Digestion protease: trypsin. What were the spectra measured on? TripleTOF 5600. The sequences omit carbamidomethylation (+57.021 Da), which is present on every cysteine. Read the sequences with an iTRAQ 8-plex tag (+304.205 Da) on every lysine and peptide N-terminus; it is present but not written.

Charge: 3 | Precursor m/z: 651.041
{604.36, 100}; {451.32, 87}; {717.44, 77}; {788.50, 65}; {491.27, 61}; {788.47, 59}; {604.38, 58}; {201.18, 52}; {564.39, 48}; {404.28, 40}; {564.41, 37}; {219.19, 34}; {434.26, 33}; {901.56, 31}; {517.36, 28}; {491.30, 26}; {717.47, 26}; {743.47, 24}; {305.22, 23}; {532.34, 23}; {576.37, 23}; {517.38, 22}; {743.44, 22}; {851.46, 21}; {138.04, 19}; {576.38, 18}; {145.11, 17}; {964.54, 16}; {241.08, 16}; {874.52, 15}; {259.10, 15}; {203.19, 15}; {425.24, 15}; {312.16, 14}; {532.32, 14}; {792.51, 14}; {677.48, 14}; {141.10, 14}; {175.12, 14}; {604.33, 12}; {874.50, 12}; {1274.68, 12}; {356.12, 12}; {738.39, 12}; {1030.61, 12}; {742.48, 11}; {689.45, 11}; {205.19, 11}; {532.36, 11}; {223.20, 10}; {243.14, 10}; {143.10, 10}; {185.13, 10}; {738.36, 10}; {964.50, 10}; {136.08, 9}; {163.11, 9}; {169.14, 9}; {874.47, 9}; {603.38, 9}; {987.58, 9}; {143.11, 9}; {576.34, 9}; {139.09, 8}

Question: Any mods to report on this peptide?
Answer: No, nothing to report.

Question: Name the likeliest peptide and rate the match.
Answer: EGLIALEEDLLK
Chance of being right: 99%

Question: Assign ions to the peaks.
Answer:
451.32,y1 +K
564.41,y2 +L
677.48,y3 +L
792.51,y4 +D
434.26,b1 +E
491.27,b2 +G
604.36,b3 +L
717.44,b4 +I
788.47,b5 +A
901.56,b6 +L
1030.61,b7 +E
1274.68,b9 +ED
576.37,a3

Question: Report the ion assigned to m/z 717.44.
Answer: The peak at m/z 717.44 is the ion b4, which here means the first 4 residues (EGLI), charge 1+.

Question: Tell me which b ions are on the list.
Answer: b1, b2, b3, b4, b5, b6, b7 and b9.